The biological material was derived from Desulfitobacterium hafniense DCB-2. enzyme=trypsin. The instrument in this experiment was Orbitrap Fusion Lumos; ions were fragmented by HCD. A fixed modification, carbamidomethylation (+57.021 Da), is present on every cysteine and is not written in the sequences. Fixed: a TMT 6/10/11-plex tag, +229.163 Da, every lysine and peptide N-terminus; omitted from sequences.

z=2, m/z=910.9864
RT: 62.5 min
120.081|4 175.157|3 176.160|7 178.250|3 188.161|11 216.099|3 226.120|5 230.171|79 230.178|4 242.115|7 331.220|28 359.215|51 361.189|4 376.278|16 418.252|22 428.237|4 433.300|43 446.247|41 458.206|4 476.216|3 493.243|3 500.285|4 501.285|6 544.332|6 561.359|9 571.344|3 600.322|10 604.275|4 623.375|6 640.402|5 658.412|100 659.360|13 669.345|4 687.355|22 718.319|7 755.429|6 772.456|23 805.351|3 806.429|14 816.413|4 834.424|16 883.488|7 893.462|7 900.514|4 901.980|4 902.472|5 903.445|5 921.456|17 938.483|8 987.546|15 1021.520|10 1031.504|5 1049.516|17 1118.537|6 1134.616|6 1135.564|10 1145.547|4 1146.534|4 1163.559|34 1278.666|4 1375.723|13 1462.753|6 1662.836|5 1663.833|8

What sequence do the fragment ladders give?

Precursor m/z = 910.9864, charge = 2+, neutral mass = 1819.958 Da.

In the y series, reading runs from the C-terminus and begins at water plus a proton (19.018):
y1 376.278: +357.260 = K(+229.16)
y2 433.300: +57.022 = G
y3 561.359: +128.059 = Q
y4 658.412: +97.053 = P
y5 772.456: +114.044 = N
y6 900.514: +128.058 = Q
y7 987.546: +87.032 = S
y8 1134.616: +147.070 = F
y10 1278.666: +144.050 = a gap consistent with G + S
y11 1375.723: +97.057 = P
y12 1462.753: +87.030 = S
Beyond the last y ion, up to the whole peptide (MH+): 358.21 = E with the terminal +229.16

Beginning at a proton (1.007), read the b ions from the N-terminus:
b1 359.215: +358.208 = E with the terminal +229.16
b2 446.247: +87.032 = S
b4 600.322: +154.075 = a gap consistent with G + P
b5 687.355: +87.033 = S
b6 834.424: +147.069 = F
b7 921.456: +87.032 = S
b8 1049.516: +128.060 = Q
b9 1163.559: +114.043 = N

The complement of y 1278.666 lies 57.02 from b 600.322: G

Calculated mass 1819.947 Da; matched peptide ESPGSFSQNPQGK.

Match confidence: 99%
Peak annotations:
* 376.278 = y1 +K
* 433.300 = y2 +G
* 561.359 = y3 +Q
* 658.412 = y4 +P
* 772.456 = y5 +N
* 900.514 = y6 +Q
* 987.546 = y7 +S
* 1134.616 = y8 +F
* 1278.666 = y10 +GS
* 1375.723 = y11 +P
* 1462.753 = y12 +S
* 359.215 = b1 +E
* 446.247 = b2 +S
* 600.322 = b4 +PG
* 687.355 = b5 +S
* 834.424 = b6 +F
* 921.456 = b7 +S
* 1049.516 = b8 +Q
* 1163.559 = b9 +N
* 544.332 = y3-NH3
* 640.402 = y4-H2O
* 755.429 = y5-NH3
* 883.488 = y6-NH3
* 428.237 = b2-H2O
* 669.345 = b5-H2O
* 816.413 = b6-H2O
* 903.445 = b7-H2O
* 1031.504 = b8-H2O
* 1145.547 = b9-H2O
* 1146.534 = b9-NH3
* 331.220 = a1
* 418.252 = a2
* 659.360 = a5
* 806.429 = a6
* 893.462 = a7
* 1021.520 = a8
* 1135.564 = a9
* 901.980 = prec-H2O 2+
* 902.472 = prec-NH3 2+
* 216.099 = int SQ
* 226.120 = int PQ
* 242.115 = int SPG
* 476.216 = int PGSFS
* 604.275 = int PGSFSQ
* 120.081 = immonium F
* 230.171 = whole tag